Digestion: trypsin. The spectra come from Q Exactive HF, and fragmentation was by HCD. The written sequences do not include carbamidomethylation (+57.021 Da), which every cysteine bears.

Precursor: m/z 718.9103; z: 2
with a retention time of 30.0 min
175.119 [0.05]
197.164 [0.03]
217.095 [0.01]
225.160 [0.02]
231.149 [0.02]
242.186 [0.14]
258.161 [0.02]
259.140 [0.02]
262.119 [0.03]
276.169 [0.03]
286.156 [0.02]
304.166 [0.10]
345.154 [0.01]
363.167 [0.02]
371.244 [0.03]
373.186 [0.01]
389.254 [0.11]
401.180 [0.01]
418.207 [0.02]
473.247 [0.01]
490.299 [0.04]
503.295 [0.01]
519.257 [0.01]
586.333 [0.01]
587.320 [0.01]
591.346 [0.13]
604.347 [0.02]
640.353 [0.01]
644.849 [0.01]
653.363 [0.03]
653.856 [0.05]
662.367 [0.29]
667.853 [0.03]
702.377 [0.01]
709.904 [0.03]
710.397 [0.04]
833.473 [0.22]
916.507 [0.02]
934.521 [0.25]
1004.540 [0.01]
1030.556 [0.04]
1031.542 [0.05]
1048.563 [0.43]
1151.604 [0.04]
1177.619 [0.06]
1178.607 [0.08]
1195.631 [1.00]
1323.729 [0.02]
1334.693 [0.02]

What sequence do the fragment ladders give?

Precursor m/z = 718.9103, charge = 2+, neutral mass = 1435.806 Da.

y series | from C-terminus | start H2O + H+ (19.018):
y1 175.119: +156.101 = R
y2 276.169: +101.050 = T
y4 490.299: +214.130 = a mass that would fit L/I + T
y5 591.346: +101.047 = T
y7 833.473: +242.127 = a mass that would fit E + L/I, or K + N
y8 934.521: +101.048 = T
y10 1195.631: +261.110 = a mass that would fit F + N
y11 1323.729: +128.098 = K
Gap from the last y ion to MH+: 113.08 = L/I

b series, read from the N-terminus, starting from a proton (1.007):
b2 242.186: +241.179 = a mass that would fit K + L/I
b3 389.254: +147.068 = F
b4 503.295: +114.041 = N
b5 604.347: +101.052 = T
b(n) 1048.563: +444.216 = a gap that this step does not resolve
The whole peptide (MH+ - H2O) lies 370.24 above the last b ion, matching a gap that this step does not resolve

Across the two ladders, b 1048.563 to the complement of y 490.299: 101.04 = T
Across the two ladders, b 1048.563 to the complement of y 276.169: 113.09 = L/I

Combined: LKFNT[gap 242.127]TTLTR. These steps give only the mass of each gap. Read L as L or I.

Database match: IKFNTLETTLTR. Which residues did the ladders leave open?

LE accounts for the 242.127 gap (calc. 242.127).
Its calculated mass is 1435.803 Da, and the precursor gives 1435.806.

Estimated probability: 99%
Peak labels: 175.119 -> y1, 225.160 -> b2-NH3, 242.186 -> b2, 259.140 -> y2-NH3, 262.119 -> internal FN, 276.169 -> y2, 345.154 -> internal FNT-H2O, 363.167 -> internal FNT, 371.244 -> b3-H2O, 389.254 -> b3, 490.299 -> y4, 503.295 -> b4, 586.333 -> b5-H2O, 587.320 -> b5-NH3, 591.346 -> y5, 604.347 -> b5, 653.363 -> y11-H2O²⁺, 653.856 -> y11-NH3²⁺, 662.367 -> y11²⁺, 702.377 -> y6-H2O, 709.904 -> parent-H2O²⁺, 710.397 -> parent-NH3²⁺, 833.473 -> y7, 916.507 -> y8-H2O, 934.521 -> y8, 1030.556 -> b9-H2O, 1031.542 -> b9-NH3, 1048.563 -> b9, 1177.619 -> y10-H2O, 1178.607 -> y10-NH3, 1195.631 -> y10, 1323.729 -> y11